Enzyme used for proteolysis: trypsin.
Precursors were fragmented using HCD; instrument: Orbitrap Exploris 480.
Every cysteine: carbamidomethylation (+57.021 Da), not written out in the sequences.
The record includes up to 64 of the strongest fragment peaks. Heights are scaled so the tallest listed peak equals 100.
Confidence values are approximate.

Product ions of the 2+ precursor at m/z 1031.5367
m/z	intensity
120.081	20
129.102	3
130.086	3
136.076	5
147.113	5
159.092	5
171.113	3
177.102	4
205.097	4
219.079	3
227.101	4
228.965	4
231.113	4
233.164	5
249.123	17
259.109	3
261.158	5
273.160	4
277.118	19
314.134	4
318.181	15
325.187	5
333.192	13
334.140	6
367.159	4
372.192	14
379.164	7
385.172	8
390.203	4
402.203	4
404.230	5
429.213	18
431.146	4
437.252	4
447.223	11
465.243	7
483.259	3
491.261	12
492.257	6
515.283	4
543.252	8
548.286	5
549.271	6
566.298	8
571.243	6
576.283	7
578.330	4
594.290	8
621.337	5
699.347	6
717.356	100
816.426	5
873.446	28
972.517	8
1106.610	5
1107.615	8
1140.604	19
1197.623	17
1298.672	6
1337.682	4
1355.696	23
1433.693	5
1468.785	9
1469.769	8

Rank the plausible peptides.
EFLGFLGTGPAVGVPESAWK, 99%

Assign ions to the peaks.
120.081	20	immonium F
129.102	3	y1-H2O
130.086	3	y1-NH3
136.076	5	?
147.113	5	y1
159.092	5	immonium W
171.113	3	int LG
177.102	4	int GF-CO
205.097	4	int GF
219.079	3	?
227.101	4	int PE
228.965	4	?
231.113	4	?
233.164	5	int FL-CO
249.123	17	a2
259.109	3	b2-H2O
261.158	5	int FL
273.160	4	?
277.118	19	b2
314.134	4	int PES
318.181	15	int FLG
325.187	5	int GPAV
333.192	13	y2
334.140	6	?
367.159	4	?
372.192	14	b3-H2O
379.164	7	?
385.172	8	int PESA
390.203	4	b3
402.203	4	?
404.230	5	y3
429.213	18	b4-H2O
431.146	4	?
437.252	4	?
447.223	11	b4
465.243	7	?
483.259	3	?
491.261	12	y4
492.257	6	?
515.283	4	?
543.252	8	?
548.286	5	?
549.271	6	?
566.298	8	a5
571.243	6	?
576.283	7	b5-H2O
578.330	4	?
594.290	8	b5
621.337	5	?
699.347	6	y6-H2O
717.356	100	y6
816.426	5	y7
873.446	28	y8
972.517	8	y9
1106.610	5	?
1107.615	8	?
1140.604	19	y11
1197.623	17	y12
1298.672	6	y13
1337.682	4	y14-H2O
1355.696	23	y14
1433.693	5	?
1468.785	9	y15
1469.769	8	?

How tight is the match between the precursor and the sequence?
The m/z should be 1031.5358 in theory, so the error is +0.8 ppm.